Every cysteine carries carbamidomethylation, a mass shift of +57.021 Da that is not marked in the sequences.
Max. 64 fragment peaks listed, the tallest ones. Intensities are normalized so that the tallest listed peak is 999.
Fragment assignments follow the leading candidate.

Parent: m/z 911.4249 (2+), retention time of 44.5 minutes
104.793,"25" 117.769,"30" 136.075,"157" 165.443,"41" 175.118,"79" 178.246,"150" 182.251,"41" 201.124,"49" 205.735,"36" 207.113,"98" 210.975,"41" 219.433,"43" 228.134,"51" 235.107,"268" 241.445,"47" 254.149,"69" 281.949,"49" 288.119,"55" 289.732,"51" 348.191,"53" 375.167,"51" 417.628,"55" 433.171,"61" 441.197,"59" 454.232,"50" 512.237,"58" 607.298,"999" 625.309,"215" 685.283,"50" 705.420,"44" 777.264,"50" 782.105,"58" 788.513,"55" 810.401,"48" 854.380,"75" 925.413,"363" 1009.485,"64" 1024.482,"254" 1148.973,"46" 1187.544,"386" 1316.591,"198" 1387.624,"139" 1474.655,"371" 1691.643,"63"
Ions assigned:
| m/z | ion |
|---|---|
| 175.12 | y1 |
| 625.31 | y4 |
| 854.38 | y6 |
| 925.41 | y7 |
| 1024.48 | y8 |
| 1187.54 | y9 |
| 1316.59 | y10 |
| 1387.62 | y11 |
| 1474.66 | y12 |
| 235.11 | b2 |
| 348.19 | b3 |
| 607.30 | y4-18 |
| 207.11 | a2 |
| 201.12 | int IS |
| 288.12 | int SAE |
| 136.08 | Y immonium |
Suggested sequence: YAISAEYVANDW(ox)TFR
Confidence: leaning
Neutral mass: 1820.835 Da

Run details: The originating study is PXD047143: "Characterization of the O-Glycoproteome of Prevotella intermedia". The sample was sourced from Prevotella intermedia ATCC 25611 = DSM 20706. Recorded for this sample: strain: ATCC 25611. Protein cleavage by trypsin. Note that the instrument was Orbitrap Fusion Lumos.